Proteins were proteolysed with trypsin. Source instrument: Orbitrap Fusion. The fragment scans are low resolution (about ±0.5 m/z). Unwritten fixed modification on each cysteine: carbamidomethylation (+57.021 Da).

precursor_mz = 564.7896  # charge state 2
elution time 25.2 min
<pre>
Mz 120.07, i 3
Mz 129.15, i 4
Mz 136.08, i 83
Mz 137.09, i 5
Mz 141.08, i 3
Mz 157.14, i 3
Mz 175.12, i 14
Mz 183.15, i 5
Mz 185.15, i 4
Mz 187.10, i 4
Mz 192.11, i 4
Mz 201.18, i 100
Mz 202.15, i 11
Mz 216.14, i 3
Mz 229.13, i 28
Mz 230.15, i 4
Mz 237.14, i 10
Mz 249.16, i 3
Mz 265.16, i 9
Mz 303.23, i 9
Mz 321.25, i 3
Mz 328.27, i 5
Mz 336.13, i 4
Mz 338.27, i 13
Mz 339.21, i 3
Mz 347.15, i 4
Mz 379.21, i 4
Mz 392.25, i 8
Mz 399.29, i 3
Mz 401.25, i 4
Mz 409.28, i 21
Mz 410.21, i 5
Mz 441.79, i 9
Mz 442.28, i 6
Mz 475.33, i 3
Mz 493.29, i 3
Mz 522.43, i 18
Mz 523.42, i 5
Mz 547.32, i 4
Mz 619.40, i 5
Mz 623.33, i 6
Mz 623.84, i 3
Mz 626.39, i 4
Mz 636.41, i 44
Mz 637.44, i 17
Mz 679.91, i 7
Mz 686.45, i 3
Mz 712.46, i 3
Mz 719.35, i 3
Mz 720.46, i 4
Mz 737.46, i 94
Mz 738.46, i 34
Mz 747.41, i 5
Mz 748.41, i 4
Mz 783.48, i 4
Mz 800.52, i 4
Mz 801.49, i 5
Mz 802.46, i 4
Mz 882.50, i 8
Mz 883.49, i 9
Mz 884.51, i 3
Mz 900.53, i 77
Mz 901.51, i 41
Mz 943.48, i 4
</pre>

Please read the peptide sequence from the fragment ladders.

Precursor at m/z 564.7896 and 2+, hence neutral mass 1127.565 Da.

y ladder, read from the C-terminal end, beginning with water plus a proton (19.018):
y1 175.12: +156.10 = R
y2 338.27: +163.15 = Y
y3 409.28: +71.01 = A
y4 522.43: +113.15 = L/I
y5 636.41: +113.98 = N
y6 737.46: +101.05 = T
y7 900.53: +163.07 = Y
Gap from the last y ion to MH+: 228.04 = perhaps D + L/I, or E + V, or M + P, or N + N (order unknown)

b series | from N-terminus | start H+ (1.007):
b2 229.13: +228.12 = perhaps D + L/I, or E + V, or M + P, or N + N (order unknown)
b4 493.29: +264.16 = perhaps T + Y (order unknown)

Combined: [228.12]YTNLAYR. These steps give only the mass of each gap. Leu and Ile weigh the same, so both are written L.

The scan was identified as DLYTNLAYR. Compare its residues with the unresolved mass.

- DL: calculated 228.111, observed 228.12
Its calculated mass is 1127.561 Da, and the precursor gives 1127.565.

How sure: 99%
Annotated peaks: a2 at 201.18; y6 at 737.46; Y immonium at 136.08; y7 at 900.53; y5 at 636.41; y7 M+1 at 901.51; y6 M+1 at 738.46; b2 at 229.13; y3 at 409.28; y4 at 522.43; y5 M+1 at 637.44; y1 at 175.12; y2 at 338.27; y7-18^2 at 441.79; y7-17 at 883.49; y7-18 at 882.50; y4 M+1 at 523.42; y3 M+1 at 410.21; y5-17 at 619.40; y2-17 at 321.25; b4 at 493.29; y6-18 at 719.35; y1-18 at 157.14; y7-17 M+1 at 884.51; b4-18 at 475.33